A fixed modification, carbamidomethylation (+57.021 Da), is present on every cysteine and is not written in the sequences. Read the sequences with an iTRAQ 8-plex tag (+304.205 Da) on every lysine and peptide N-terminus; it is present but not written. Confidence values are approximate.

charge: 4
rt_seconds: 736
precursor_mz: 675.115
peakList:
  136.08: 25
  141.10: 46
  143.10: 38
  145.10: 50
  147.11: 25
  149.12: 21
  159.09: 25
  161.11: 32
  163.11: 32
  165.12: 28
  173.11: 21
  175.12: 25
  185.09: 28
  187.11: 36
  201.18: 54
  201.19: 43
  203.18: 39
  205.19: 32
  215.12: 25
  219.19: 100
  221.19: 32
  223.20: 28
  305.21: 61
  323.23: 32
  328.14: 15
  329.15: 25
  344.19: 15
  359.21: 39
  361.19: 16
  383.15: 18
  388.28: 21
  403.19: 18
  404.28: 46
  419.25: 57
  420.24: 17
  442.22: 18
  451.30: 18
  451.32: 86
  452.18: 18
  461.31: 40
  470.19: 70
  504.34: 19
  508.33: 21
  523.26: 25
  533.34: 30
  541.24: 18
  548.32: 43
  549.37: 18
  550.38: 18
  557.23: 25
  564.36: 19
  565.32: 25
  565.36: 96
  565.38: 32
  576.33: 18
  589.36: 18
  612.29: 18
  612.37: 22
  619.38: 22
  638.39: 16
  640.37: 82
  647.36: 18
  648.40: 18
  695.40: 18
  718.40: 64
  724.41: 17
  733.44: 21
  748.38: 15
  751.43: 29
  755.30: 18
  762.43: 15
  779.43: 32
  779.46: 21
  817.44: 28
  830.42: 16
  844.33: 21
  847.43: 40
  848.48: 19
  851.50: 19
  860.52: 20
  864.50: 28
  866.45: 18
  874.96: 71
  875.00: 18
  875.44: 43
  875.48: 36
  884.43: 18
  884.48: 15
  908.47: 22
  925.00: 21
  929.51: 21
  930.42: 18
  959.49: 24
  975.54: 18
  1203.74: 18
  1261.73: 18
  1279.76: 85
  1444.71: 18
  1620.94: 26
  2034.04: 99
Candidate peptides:
  NLGEEKPAGEDVADVNK (prob. 0.99)
Modifications: only the fixed ones
Molecular formula: C95[13C]21H193N30[15N]3O39
Calculated mass: 2696.4749 Da
Cleavages seen: 12 of 16
Neutral mass: 2696.431 Da
Order not fixed by the main ion series: L2-G3, P7-A8, G9-E10, V12-A13
Assignments:
y1: 451.32
y2: 565.36
y4: 779.46
b1: 419.25
b3: 589.36
b4: 718.40
b5: 847.43
b6: 1279.76
b6++: 640.37
b8++: 724.41
b10++: 817.44
b11++: 874.96
b14: 2034.04
y4-NH3: 762.43
b5-NH3: 830.42
b6-H2O: 1261.73
b11-NH3++: 866.45
a2: 504.34
int PAGED: 470.19
whole tag: 305.21

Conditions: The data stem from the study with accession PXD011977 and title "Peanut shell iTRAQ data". The sample was sourced from Arachis hypogaea. Digestion was done with trypsin. Instrument: TripleTOF 5600.